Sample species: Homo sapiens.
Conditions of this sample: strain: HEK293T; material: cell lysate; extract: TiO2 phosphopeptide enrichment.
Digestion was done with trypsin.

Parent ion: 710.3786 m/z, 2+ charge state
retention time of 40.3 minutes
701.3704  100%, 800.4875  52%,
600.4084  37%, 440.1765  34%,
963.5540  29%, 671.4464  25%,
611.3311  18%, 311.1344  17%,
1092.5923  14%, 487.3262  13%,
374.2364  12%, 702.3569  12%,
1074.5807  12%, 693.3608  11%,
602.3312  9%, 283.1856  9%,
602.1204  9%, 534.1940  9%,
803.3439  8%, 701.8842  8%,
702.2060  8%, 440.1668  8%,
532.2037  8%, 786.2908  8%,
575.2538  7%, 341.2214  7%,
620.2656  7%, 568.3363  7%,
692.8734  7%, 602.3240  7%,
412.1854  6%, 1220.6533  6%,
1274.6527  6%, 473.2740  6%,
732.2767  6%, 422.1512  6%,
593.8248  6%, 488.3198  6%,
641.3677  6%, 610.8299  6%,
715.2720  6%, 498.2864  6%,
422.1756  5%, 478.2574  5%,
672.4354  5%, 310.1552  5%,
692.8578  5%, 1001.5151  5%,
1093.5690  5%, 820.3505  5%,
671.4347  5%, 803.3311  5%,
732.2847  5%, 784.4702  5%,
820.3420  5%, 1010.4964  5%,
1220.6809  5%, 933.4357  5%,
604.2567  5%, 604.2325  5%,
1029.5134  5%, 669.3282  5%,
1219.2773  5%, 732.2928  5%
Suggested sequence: QAQEYEALLNIK (secure, 99%)
Error: +1.5 ppm
Intensity explained: 60%
Bonds covered: 8 of 11
Protein match: Keratin, type I cytoskeletal 18 (KRT18, P05783)
Position in protein: 359-370
Protein's organism: Homo sapiens
Observed mass: 1418.743 Da
Order not fixed by the main ion series: Q1-A2, N10-K12
Ions assigned:
310.1552 → b3-H2O
311.1344 → b3-NH3
341.2214 → int. LLN
374.2364 → y3
440.1765 → b4-NH3
473.2740 → y8-H2O²⁺
487.3262 → y4
600.4084 → y5
602.3240 → y10-NH3²⁺
610.8299 → y10²⁺
620.2656 → b5
671.4464 → y6
701.3704 → precursor-H2O²⁺
732.2847 → b6-NH3
800.4875 → y7
803.3311 → b7-NH3
820.3505 → b7
933.4357 → b8
963.5540 → y8
1074.5807 → y9-H2O
1092.5923 → y9
1220.6533 → y10
1274.6527 → y11-NH3